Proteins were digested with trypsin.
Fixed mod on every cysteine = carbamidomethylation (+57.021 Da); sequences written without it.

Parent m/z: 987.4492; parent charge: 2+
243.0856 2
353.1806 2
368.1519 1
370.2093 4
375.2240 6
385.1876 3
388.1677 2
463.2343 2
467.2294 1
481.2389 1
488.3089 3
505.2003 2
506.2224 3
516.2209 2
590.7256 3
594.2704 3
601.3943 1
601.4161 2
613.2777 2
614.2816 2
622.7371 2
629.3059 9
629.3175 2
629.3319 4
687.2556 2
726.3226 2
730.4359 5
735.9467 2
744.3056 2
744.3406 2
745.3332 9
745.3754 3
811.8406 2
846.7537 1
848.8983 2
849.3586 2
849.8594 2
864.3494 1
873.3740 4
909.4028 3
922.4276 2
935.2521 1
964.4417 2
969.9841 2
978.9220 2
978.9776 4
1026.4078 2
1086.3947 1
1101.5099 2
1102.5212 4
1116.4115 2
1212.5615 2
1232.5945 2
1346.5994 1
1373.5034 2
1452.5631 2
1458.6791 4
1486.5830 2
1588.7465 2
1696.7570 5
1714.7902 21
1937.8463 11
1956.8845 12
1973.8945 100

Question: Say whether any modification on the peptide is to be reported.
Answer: Yep: phosphorylation on Y8.

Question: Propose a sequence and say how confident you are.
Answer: MQQQLDEY[Phospho]QELLDIK (0.99)

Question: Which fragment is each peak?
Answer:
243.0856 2 ?
353.1806 2 ?
368.1519 1 ?
370.2093 4 int QQL
375.2240 6 y3
385.1876 3 ?
388.1677 2 b3
463.2343 2 ?
467.2294 1 ?
481.2389 1 ?
488.3089 3 y4
505.2003 2 ?
506.2224 3 ?
516.2209 2 b4
590.7256 3 ?
594.2704 3 ?
601.3943 1 y5
601.4161 2 ?
613.2777 2 ?
614.2816 2 ?
622.7371 2 ?
629.3059 9 b5
629.3175 2 ?
629.3319 4 ?
687.2556 2 ?
726.3226 2 b6-H2O
730.4359 5 y6
735.9467 2 ?
744.3056 2 ?
744.3406 2 b6
745.3332 9 ?
745.3754 3 ?
811.8406 2 ?
846.7537 1 ?
848.8983 2 y13-H2O++
849.3586 2 ?
849.8594 2 ?
864.3494 1 ?
873.3740 4 b7
909.4028 3 ?
922.4276 2 ?
935.2521 1 ?
964.4417 2 ?
969.9841 2 ?
978.9220 2 parent-NH3++
978.9776 4 ?
1026.4078 2 ?
1086.3947 1 ?
1101.5099 2 y8
1102.5212 4 ?
1116.4115 2 b8
1212.5615 2 y9-H2O
1232.5945 2 ?
1346.5994 1 ?
1373.5034 2 b10
1452.5631 2 ?
1458.6791 4 y11
1486.5830 2 b11
1588.7465 2 ?
1696.7570 5 y13-H2O
1714.7902 21 y13
1937.8463 11 ?
1956.8845 12 ?
1973.8945 100 parent

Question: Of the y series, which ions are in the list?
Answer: y3, y4, y5, y6, y8, y11 and y13.